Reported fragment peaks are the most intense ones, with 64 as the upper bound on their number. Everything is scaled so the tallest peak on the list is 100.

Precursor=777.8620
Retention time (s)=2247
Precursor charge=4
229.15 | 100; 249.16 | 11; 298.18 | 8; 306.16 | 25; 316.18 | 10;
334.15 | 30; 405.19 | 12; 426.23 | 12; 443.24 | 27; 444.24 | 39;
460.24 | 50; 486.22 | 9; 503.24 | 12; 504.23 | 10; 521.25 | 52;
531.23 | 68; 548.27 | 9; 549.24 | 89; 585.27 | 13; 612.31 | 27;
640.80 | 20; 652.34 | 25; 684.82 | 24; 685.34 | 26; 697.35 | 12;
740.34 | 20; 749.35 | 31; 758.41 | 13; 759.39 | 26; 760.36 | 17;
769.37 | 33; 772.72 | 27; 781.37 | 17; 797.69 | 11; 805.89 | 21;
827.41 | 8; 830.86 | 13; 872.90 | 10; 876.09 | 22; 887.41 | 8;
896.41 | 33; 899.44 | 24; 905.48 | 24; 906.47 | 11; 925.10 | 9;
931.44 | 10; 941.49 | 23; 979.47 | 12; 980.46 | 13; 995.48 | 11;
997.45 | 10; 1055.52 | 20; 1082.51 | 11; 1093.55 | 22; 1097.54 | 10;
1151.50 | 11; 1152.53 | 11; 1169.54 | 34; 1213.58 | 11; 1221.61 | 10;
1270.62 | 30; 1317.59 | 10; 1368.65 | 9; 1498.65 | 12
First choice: GDYFLVGHDFPSYIEAQSSVDEAYKDR
Certainty: very high
Molecular formula: C140H198N34O47
Cleavages seen: 13 of 26
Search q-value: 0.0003
Peak annotations:
585.27 y10++
640.80 y11-NH3++
652.34 y5
684.82 y12++
740.34 y13-H2O++
749.35 y13++
781.37 y6
805.89 y14++
876.09 y23+++
887.41 y15++
896.41 y7
925.10 y24+++
979.47 y17++
995.48 y8
1082.51 y9
1151.50 b10
1152.53 y10-NH3
1169.54 y10
1317.59 b12-H2O
1368.65 y12
1498.65 b13

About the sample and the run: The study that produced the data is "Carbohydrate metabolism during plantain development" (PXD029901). The biological material was derived from Musa AAB Group. Sample details: material: fruit pulp; extract: phenol extraction, ammonium acetate precipitation, tryptic digest. The proteins underwent trypsin digestion. Data were collected on Q Exactive.